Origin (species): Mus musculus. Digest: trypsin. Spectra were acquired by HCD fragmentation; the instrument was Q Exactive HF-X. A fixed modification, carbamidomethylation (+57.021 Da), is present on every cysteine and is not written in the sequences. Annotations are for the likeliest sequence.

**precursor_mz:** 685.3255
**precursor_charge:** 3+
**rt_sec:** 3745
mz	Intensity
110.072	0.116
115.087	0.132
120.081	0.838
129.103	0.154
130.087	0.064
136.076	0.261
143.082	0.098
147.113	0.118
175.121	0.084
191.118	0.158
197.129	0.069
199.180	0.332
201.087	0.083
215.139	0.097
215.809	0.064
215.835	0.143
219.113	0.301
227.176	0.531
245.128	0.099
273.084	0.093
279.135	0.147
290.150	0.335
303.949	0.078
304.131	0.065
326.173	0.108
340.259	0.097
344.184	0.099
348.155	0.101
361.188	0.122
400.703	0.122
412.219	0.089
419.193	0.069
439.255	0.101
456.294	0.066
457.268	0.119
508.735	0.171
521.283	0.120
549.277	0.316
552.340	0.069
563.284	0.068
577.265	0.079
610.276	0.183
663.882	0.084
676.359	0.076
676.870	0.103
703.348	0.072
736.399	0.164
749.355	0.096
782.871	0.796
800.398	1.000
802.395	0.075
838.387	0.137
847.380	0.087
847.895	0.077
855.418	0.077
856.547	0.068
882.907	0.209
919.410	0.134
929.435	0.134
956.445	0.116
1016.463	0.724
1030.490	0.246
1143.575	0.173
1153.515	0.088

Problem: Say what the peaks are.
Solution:
- Imm-F, 120.08
- y14²⁺, 782.87
- y9, 1016.46
- b3, 290.15
- internal-PSVQH, 549.28
- y16²⁺, 882.91
- y5, 610.28
- y9²⁺, 508.74
- y15-H2O²⁺, 838.39
- y8, 919.41
- a2, 115.09
- b4, 361.19
- y17²⁺, 956.45
- Imm-H, 110.07
- internal-FAE, 348.16
- b2, 143.08
- internal-PSVQ, 412.22
- y10, 1153.52
- y1, 175.12
- y10²⁺, 577.27
- internal-AFAE, 419.19

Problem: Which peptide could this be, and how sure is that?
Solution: AAFAEPSVQHPPPDGCAFR
Certainty: almost certain, 99%

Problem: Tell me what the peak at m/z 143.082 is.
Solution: m/z 143.082 is assigned as b2, that is, the first 2 residues (AA), charge 1+.